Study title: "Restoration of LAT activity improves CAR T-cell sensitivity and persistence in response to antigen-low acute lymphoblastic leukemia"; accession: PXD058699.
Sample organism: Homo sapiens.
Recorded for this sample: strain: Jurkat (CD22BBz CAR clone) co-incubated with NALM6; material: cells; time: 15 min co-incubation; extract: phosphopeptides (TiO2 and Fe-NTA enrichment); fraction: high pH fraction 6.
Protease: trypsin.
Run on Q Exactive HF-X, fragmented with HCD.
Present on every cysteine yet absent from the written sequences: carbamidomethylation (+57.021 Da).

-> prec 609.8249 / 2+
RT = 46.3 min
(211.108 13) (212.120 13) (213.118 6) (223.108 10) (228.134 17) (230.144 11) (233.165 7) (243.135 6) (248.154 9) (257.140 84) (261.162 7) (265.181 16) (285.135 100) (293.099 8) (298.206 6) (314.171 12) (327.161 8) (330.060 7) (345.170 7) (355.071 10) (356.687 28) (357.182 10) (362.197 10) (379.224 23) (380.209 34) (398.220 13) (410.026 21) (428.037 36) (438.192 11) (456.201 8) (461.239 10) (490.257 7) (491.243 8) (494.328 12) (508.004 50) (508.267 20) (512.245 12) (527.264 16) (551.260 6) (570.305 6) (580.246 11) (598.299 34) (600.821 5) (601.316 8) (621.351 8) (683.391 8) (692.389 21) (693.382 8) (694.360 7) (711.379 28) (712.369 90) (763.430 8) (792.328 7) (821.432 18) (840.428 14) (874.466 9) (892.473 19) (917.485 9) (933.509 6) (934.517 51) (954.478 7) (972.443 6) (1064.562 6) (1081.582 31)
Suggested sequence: HFLEAIENNK[Label:2H(4)], probability 99%
PTMs: a SILAC label on K10
Share of listed intensity explained: 57%
Bonds covered: 8 of 9
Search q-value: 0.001
Protein match: Zinc finger CCCH domain-containing protein 15 (ZC3H15, Q8WU90)
Organism: Homo sapiens
Order taken from the database: N9-K10
Annotation:
y2	265.181
y3	379.224
y4	508.267
y5	621.351
y6	692.389
y7	821.432
y8	934.517
y9	1081.582
b2	285.135
b3	398.220
b4	527.264
b5	598.299
b6	711.379
b7	840.428
b8	954.478
y2-NH3	248.154
y3-NH3	362.197
y4-H2O	490.257
y4-NH3	491.243
y8-NH3	917.485
y9-NH3	1064.562
b3-H2O	380.209
a2	257.140
a5	570.305
a6	683.391
p-H2O²⁺	600.821
p-NH3²⁺	601.316
internal-FL-CO	233.165
internal-LE	243.135
internal-FL	261.162
internal-LEA	314.171
internal-FLEA	461.239